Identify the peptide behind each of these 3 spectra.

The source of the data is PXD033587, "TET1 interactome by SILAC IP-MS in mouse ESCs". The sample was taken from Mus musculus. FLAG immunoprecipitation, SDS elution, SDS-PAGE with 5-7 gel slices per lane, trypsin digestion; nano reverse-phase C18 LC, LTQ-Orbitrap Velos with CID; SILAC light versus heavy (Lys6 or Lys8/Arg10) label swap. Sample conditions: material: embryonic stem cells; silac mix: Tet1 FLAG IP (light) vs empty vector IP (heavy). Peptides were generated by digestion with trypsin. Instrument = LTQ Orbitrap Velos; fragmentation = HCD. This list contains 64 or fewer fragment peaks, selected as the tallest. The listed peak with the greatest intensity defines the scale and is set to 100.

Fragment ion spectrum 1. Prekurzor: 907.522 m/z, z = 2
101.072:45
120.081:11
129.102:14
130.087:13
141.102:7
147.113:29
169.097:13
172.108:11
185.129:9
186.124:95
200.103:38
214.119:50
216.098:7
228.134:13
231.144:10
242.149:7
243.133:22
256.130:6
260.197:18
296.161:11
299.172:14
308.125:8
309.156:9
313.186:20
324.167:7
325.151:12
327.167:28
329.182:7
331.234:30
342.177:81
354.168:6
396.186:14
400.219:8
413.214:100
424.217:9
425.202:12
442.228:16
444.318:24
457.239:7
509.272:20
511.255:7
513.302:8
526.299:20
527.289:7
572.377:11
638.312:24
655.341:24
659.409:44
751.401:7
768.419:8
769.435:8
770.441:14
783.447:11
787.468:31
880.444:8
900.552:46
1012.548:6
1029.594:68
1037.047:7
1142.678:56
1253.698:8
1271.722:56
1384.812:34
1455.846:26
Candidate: TVQTLEIELQSQLALK
P(correct): 99%
Monoisotopic mass: 1813.0197 Da; Backbone bonds with an ion: 13 of 15; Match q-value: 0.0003; Source protein: Keratin, type I cytoskeletal 24 (Krt24, A1L317); Location: 366-381
Interpreted peaks:
  101.072 imm(Q)
  129.102 y1-H2O
  130.087 y1-NH3
  147.113 y1
  260.197 y2
  313.186 QLA internal
  329.182 b3
  331.234 y3
  400.219 SQLA internal
  444.318 y4
  457.239 LQSQ internal
  572.377 y5
  659.409 y6
  768.419 b7-NH3
  770.441 y7-NH3
  787.468 y7
  900.552 y8
  1029.594 y9
  1142.678 y10
  1271.722 y11
  1384.812 y12

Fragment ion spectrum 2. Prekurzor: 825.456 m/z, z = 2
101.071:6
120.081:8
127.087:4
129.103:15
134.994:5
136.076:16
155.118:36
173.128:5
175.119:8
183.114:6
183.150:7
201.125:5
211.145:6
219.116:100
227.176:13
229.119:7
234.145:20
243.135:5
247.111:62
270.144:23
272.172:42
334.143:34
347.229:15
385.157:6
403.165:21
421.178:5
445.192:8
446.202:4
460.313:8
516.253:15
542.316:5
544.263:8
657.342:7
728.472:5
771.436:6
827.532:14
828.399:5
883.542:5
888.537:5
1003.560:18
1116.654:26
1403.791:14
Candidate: M[Oxidation]VSSIIDSLEVILSK
P(correct): 99%
Monoisotopic mass: 1648.8957 Da; Backbone bonds with an ion: 9 of 14; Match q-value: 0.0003; Source protein: Telomere-associated protein RIF1 (Rif1, Q6PR54); Location: 136-150
Interpreted peaks:
  129.103 y1-H2O
  173.128 SI-CO internal
  183.114 b2-CH4SO
  201.125 SI internal
  219.116 a2
  227.176 II internal
  229.119 ID internal
  234.145 y2
  243.135 LE internal
  247.111 b2
  270.144 b3-CH4SO
  334.143 b3
  347.229 y3
  403.165 b4-H2O
  421.178 b4
  445.192 DSLE internal
  460.313 y4
  516.253 b5-H2O
  888.537 y8
  1003.560 y9
  1116.654 y10
  1403.791 y13

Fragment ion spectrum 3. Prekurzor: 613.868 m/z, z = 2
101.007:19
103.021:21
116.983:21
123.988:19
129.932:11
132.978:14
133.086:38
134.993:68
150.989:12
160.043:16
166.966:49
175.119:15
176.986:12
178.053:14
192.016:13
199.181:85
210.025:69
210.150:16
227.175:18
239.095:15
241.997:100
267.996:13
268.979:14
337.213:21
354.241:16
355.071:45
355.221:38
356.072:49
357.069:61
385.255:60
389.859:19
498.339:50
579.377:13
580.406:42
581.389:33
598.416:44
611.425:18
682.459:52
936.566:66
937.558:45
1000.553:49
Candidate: LIGNM[Oxidation]ALLPLR
P(correct): 99%
Monoisotopic mass: 1225.7217 Da; Backbone bonds with an ion: 6 of 10; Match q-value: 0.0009; Source protein: Actin-related protein 2/3 complex subunit 3 (Arpc3, Q9JM76); Location: 15-25
Interpreted peaks:
  175.119 y1
  199.181 a2
  227.175 b2
  385.255 y3
  498.339 y4
  611.425 y5
  682.459 y6
  936.566 y9-CH4SO
  1000.553 y9